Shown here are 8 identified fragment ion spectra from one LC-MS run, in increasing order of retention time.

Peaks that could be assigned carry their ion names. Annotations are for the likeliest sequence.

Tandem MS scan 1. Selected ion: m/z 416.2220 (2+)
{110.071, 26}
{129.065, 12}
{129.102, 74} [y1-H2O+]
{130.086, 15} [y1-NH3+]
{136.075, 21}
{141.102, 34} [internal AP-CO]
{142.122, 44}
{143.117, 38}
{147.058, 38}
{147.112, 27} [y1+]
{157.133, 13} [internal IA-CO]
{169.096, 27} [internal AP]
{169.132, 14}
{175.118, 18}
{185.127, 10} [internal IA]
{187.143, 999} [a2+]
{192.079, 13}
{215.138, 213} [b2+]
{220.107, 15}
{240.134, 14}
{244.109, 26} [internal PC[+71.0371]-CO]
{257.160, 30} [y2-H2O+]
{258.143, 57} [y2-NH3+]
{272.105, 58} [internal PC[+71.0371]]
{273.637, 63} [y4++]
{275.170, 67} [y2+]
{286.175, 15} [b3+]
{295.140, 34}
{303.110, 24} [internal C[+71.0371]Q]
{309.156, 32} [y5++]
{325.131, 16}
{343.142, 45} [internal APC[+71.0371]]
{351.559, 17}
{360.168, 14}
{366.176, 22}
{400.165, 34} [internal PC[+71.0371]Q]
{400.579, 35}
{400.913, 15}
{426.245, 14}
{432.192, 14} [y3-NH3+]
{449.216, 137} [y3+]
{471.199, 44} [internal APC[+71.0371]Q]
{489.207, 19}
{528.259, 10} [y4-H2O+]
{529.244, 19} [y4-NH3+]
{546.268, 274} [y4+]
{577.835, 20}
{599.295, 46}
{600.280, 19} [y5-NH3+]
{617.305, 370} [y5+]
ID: TIAPC[+71.0371]QK (prob. 90%)
From protein: Stress-70 protein, mitochondrial (HSPA9, P38646); Position in protein: 362-368

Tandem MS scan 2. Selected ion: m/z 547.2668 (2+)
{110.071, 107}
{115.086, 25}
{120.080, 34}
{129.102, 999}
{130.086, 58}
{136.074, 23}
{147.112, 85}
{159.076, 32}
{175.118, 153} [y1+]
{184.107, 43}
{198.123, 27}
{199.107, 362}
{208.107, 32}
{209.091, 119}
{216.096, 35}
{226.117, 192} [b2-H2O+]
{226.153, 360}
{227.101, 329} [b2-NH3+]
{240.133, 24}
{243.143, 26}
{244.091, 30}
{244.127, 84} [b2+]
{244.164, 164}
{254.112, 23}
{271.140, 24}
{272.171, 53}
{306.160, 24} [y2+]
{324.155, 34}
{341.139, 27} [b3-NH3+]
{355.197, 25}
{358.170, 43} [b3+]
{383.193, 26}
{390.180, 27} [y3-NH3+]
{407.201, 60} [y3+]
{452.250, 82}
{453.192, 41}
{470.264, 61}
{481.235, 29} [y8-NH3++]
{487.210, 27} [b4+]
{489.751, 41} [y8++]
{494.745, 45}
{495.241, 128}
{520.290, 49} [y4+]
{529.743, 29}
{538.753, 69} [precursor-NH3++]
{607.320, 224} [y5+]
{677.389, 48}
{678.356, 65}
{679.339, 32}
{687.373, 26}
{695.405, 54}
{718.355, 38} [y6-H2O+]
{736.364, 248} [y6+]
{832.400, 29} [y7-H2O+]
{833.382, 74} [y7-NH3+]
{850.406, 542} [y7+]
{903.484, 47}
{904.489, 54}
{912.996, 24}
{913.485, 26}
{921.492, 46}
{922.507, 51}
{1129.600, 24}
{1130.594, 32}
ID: DKNESLTMR (prob. 99%)
Monoisotopic mass: 1092.5234 Da; Precursor mass error: -3.9 ppm; Matched intensity: 39%; Bond coverage: 8 of 8; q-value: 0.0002; From protein: Nuclear mitotic apparatus protein 1 (NUMA1, Q14980); Position in protein: 283-291

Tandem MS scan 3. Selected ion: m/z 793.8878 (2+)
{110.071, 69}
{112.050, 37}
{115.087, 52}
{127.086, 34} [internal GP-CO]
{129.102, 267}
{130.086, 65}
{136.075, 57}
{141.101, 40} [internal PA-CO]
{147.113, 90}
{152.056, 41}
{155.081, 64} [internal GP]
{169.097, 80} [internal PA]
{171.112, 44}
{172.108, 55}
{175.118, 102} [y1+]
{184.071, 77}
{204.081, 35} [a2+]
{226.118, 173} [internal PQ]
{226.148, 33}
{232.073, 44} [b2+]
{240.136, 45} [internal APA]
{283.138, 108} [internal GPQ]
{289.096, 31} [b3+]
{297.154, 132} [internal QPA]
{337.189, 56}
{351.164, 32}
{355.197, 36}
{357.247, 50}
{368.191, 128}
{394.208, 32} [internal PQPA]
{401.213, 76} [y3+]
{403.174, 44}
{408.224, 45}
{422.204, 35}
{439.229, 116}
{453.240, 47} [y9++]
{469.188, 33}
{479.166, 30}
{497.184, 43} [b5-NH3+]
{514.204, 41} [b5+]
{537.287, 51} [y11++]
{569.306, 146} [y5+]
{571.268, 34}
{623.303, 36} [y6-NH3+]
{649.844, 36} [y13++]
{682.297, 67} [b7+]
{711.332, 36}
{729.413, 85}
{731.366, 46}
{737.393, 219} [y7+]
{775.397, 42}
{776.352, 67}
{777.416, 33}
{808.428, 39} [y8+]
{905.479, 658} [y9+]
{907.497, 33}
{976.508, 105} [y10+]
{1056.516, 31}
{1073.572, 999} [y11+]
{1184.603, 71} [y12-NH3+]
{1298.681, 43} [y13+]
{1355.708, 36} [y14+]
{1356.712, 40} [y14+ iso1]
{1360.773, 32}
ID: GC[+71.0371]GPQPAPAPAPAPER (prob. 90%)
From protein: Microtubule cross-linking factor 2 (MTCL2, O94964); Position in protein: 12-27

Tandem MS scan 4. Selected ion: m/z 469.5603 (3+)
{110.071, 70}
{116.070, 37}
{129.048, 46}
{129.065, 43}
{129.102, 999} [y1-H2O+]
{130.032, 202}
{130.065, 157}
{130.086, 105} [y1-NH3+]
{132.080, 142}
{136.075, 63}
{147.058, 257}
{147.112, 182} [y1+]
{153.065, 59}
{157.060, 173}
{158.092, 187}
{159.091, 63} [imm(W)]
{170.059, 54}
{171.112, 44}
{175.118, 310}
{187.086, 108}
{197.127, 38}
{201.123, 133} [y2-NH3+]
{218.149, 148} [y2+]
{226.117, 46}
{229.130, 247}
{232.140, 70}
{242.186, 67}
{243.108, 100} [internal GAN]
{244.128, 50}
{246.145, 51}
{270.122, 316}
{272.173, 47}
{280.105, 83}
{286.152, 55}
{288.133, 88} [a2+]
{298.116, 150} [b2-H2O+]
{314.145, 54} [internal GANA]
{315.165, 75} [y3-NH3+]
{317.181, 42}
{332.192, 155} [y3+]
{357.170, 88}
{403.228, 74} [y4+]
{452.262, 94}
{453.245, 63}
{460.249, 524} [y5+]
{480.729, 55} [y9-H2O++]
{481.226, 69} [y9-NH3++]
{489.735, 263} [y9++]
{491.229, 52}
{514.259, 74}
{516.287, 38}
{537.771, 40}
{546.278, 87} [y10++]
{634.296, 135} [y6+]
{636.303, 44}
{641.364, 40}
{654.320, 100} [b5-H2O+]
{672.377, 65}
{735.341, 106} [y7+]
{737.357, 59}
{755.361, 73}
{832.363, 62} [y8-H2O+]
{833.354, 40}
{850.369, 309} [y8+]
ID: EWLKDTC[+71.0371]GANAK (prob. 90%)
From protein: Barrier-to-autointegration factor (BANF1, O75531); Position in protein: 61-72

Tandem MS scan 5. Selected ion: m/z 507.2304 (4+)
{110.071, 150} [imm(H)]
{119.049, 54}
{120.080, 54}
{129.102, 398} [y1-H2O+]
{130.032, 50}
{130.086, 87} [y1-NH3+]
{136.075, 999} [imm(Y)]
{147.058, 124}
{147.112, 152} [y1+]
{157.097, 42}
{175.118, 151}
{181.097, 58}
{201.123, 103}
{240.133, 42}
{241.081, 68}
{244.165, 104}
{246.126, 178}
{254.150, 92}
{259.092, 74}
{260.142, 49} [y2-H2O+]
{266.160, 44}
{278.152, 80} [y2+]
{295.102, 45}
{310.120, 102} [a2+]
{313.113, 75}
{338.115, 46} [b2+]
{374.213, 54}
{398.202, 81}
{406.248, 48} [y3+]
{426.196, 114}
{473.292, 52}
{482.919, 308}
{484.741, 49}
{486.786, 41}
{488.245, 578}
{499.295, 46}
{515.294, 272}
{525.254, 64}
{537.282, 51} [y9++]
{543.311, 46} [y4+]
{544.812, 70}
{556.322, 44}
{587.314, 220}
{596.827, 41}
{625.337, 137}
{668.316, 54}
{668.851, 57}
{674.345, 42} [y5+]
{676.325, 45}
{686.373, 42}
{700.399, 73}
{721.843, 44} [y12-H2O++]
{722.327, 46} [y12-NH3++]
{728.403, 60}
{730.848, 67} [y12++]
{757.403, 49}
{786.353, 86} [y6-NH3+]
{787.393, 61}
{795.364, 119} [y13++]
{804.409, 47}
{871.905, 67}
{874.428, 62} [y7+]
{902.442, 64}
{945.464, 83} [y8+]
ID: YC[+71.0371]VEEEEKAAEMHKMK (prob. 90%)
From protein: General transcription factor II-I (GTF2I, P78347); Position in protein: 79-94

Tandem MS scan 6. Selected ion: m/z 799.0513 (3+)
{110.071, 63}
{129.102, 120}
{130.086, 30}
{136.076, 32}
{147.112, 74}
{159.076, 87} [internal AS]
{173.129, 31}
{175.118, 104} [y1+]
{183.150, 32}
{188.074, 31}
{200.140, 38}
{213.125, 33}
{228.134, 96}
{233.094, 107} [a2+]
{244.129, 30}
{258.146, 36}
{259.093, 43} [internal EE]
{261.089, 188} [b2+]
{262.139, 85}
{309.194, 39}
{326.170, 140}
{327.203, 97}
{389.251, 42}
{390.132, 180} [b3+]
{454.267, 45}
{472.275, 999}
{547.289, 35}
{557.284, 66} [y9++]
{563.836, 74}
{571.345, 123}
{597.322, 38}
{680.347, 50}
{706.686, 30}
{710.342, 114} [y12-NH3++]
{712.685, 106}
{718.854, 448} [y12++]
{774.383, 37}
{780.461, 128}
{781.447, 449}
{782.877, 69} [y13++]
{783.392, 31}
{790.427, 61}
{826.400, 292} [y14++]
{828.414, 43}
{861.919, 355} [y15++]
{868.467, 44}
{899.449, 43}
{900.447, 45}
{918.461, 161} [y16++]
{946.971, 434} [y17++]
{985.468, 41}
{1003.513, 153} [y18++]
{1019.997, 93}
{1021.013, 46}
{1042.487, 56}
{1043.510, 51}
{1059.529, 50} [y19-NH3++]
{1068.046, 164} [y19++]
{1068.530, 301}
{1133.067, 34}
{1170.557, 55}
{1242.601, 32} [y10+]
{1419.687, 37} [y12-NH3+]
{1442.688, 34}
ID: MEELGLASQPPEGRPC[+71.0371]QPQTR (prob. 90%)
From protein: Retinoic acid-induced protein 1 (RAI1, Q7Z5J4); Position in protein: 1501-1521

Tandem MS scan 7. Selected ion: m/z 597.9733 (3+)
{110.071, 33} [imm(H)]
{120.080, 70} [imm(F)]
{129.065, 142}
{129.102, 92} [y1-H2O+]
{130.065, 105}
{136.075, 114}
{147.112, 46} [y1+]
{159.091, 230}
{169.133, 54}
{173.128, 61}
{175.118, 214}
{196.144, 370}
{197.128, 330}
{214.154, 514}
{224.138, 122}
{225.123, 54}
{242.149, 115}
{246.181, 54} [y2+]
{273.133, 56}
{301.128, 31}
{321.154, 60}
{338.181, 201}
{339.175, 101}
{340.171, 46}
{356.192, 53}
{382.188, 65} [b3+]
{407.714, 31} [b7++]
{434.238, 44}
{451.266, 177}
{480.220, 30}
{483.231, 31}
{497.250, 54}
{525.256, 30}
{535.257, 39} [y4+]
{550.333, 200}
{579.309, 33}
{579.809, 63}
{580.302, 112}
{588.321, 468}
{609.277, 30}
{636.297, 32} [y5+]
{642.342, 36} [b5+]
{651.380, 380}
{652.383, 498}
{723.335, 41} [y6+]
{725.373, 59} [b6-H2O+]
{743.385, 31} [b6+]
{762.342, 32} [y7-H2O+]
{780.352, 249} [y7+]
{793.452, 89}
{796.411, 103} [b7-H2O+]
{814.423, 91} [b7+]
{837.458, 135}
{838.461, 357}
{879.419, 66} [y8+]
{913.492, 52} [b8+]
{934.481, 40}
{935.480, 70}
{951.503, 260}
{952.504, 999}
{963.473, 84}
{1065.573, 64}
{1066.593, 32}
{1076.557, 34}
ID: MLHFLTAVVGSTC[+71.0371]DVK (prob. 90%)
From protein: Ataxin-2-like protein (ATXN2L, Q8WWM7); Position in protein: 123-138
Probable co-eluting peptide: QINWTVLYR (2+, m/z 596.82): y1+ 175.12, b2+ 242.15, y2+ 338.18, b3+ 356.19, y3+ 451.27, y4+ 550.33, y5+ 651.38, y6+ 837.46, y7+ 951.50

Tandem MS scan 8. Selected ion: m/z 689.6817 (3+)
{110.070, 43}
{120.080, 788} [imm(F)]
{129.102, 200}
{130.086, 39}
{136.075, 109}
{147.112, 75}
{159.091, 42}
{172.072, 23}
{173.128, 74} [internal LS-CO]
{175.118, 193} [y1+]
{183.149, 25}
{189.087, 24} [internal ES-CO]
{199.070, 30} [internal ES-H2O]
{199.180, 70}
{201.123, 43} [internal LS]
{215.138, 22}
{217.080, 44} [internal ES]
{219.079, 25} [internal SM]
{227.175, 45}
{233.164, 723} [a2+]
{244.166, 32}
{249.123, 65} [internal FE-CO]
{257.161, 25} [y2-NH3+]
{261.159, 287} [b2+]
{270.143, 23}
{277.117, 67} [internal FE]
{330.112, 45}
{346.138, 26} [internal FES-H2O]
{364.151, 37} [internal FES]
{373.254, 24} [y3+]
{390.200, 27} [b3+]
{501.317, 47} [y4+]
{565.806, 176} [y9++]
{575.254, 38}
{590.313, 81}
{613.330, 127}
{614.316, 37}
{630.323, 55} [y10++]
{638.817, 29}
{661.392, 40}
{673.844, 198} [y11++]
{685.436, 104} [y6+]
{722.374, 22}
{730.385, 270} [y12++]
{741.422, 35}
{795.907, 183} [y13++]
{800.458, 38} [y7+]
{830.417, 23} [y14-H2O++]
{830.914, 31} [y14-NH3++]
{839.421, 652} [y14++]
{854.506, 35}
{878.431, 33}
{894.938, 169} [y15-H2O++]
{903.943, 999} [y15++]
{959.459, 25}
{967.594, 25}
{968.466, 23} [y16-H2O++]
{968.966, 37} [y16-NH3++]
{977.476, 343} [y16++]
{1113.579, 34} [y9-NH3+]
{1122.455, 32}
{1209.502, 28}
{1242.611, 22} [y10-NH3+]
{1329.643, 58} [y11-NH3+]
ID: LFESMLSEC[+71.0371]RDAIQVVR (prob. 90%)
From protein: Signal recognition particle subunit SRP68 (SRP68, Q9UHB9); Position in protein: 336-352

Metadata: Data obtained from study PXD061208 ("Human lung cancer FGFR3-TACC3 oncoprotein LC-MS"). Organism: Homo sapiens. RIPA lysis, anti-FLAG M2 bead immunoprecipitation, FASP trypsin digestion; nanoLC (C18, 60 min gradient) on Orbitrap Exploris 480 with FAIMS (-40/-60 V), DDA HCD, label-free. Recorded for this sample: strain: A549; material: cell lysate immunoprecipitate; genotype: FGFR3 overexpression; extract: anti-FLAG immunoprecipitation. The protease used was trypsin. Spectra were acquired by HCD fragmentation; the instrument was Orbitrap Exploris 480.